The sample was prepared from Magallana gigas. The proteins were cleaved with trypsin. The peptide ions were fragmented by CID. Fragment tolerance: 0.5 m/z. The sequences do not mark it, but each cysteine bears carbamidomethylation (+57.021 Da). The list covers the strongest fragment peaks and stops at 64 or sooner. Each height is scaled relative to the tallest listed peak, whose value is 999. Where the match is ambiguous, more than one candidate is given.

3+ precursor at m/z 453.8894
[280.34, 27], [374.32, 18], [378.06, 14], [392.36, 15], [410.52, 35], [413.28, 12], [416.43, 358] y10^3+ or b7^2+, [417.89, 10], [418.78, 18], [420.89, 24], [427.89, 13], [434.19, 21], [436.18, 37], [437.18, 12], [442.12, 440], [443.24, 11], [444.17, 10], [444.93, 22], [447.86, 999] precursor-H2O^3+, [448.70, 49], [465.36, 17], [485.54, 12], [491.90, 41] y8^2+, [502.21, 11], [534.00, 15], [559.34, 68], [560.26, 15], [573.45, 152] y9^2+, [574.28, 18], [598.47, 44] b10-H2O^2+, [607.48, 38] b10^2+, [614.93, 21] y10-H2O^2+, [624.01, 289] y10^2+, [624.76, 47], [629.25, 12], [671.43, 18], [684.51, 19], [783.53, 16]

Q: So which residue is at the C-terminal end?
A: Lysine [K].

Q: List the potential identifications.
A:
- [Acetyl]-ATYKPQTDHEK | 0.99

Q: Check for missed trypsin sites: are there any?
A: None present.